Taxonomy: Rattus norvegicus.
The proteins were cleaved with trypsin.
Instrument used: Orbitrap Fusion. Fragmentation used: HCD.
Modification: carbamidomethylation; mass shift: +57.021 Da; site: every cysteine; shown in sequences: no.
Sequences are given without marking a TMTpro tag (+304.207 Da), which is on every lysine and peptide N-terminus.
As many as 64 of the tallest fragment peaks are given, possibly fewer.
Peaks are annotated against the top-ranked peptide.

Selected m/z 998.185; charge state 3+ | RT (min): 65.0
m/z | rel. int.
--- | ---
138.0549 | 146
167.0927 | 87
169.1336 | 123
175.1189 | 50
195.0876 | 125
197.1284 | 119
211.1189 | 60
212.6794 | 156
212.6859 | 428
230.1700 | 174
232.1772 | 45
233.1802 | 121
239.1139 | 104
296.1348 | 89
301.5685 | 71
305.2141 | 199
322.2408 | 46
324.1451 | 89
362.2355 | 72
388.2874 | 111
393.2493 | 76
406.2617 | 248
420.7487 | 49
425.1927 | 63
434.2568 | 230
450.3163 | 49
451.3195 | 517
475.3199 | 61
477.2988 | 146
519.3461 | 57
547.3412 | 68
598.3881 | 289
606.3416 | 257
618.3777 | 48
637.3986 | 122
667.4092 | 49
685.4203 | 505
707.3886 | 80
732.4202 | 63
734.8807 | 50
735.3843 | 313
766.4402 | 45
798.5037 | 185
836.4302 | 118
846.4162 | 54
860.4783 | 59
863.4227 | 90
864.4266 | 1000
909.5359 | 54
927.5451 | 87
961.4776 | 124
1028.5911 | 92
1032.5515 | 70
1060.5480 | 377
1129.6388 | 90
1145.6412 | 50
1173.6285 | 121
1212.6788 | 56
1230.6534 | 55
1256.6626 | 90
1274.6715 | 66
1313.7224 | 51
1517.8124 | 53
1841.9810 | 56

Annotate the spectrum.
451.32  y1
598.39  y2
685.42  y3
798.50  y4
927.55  y5
1028.59  y6
1129.64  y7
406.26  b1
477.30  b2
606.34  b3
735.38  b4
864.43  b5
961.48  b6
1060.55  b7
1173.63  b8
1274.67  b9
734.88  b11++
667.41  y3-H2O
909.54  y5-H2O
1212.68  y8-CH4SO
1313.72  y9-CH4SO
1517.81  y11-CH4SO
846.42  b5-H2O
1256.66  b9-H2O
707.39  a4
836.43  a5
1032.55  a7
1145.64  a8
167.09  HG-CO internal
169.13  PV-CO internal
195.09  HG internal
197.13  PV internal
211.12  TH-CO internal
239.11  TH internal
296.13  THG internal
305.21  cleaved tag

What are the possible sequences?
1. TAEEEPVITHGFTM[+15.9949]TTEISFK, 99%

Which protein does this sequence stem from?
1-phosphatidylinositol 4,5-bisphosphate phosphodiesterase beta-1 (Plcb1, P10687), residues 369 to 389.

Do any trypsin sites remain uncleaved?
No missed sites.

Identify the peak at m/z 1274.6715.
That peak, m/z 1274.6715, is b9: the first 9 residues (TAEEEPVIT), charge 1+.

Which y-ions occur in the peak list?
y1, y2, y3, y4, y5, y6 and y7.